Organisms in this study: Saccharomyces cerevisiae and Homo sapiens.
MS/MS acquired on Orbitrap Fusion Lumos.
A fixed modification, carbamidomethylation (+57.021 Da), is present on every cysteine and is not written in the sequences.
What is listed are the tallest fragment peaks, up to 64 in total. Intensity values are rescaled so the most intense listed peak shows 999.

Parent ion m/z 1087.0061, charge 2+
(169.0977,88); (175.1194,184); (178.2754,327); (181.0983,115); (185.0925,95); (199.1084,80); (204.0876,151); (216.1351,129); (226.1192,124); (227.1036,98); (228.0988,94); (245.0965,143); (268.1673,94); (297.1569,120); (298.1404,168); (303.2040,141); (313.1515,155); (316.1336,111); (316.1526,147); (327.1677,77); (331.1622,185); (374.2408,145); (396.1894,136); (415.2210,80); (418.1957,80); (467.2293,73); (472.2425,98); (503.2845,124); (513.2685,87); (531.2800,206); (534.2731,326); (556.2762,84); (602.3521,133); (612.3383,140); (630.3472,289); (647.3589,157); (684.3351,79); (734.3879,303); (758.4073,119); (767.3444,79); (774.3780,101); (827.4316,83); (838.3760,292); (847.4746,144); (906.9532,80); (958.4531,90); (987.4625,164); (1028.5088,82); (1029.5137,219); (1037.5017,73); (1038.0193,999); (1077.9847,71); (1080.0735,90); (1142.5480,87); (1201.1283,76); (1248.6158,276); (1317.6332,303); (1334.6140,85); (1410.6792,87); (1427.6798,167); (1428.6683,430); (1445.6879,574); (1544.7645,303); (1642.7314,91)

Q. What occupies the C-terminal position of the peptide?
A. Residue: lysine (K).

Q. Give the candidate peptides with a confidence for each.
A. SKDSLVQS(+79.97)CPGSLSLCAGVK
Conf.: high, 95%

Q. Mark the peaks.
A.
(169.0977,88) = unknown; (175.1194,184) = unknown; (178.2754,327) = unknown; (181.0983,115) = unknown; (185.0925,95) = unknown; (199.1084,80) = b2-NH3; (204.0876,151) = unknown; (216.1351,129) = b2; (226.1192,124) = unknown; (227.1036,98) = unknown; (228.0988,94) = unknown; (245.0965,143) = unknown; (268.1673,94) = unknown; (297.1569,120) = unknown; (298.1404,168) = internal DSL-H2O; (303.2040,141) = y3; (313.1515,155) = b3-H2O; (316.1336,111) = unknown; (316.1526,147) = internal DSL; (327.1677,77) = unknown; (331.1622,185) = b3; (374.2408,145) = y4; (396.1894,136) = unknown; (415.2210,80) = internal DSLV; (418.1957,80) = b4; (467.2293,73) = unknown; (472.2425,98) = unknown; (503.2845,124) = a5; (513.2685,87) = b5-H2O; (531.2800,206) = b5; (534.2731,326) = y5; (556.2762,84) = unknown; (602.3521,133) = a6; (612.3383,140) = b6-H2O; (630.3472,289) = b6; (647.3589,157) = y6; (684.3351,79) = unknown; (734.3879,303) = y7; (758.4073,119) = b7; (767.3444,79) = unknown; (774.3780,101) = unknown; (827.4316,83) = b8-H3PO4; (838.3760,292) = unknown; (847.4746,144) = y8; (906.9532,80) = unknown; (958.4531,90) = unknown; (987.4625,164) = b9-H3PO4; (1028.5088,82) = unknown; (1029.5137,219) = unknown; (1037.5017,73) = unknown; (1038.0193,999) = prec-H3PO4^2; (1077.9847,71) = unknown; (1080.0735,90) = unknown; (1142.5480,87) = unknown; (1201.1283,76) = unknown; (1248.6158,276) = y12; (1317.6332,303) = y13-H3PO4; (1334.6140,85) = unknown; (1410.6792,87) = unknown; (1427.6798,167) = unknown; (1428.6683,430) = unknown; (1445.6879,574) = y14-H3PO4; (1544.7645,303) = y15-H3PO4; (1642.7314,91) = y15

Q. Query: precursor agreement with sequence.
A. Error +0.9 ppm vs. calculated m/z 1087.0051.

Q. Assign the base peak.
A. The peak at m/z 1038.0193 is assigned to prec-H3PO4^2, which represents the whole peptide after loss of phosphoric acid.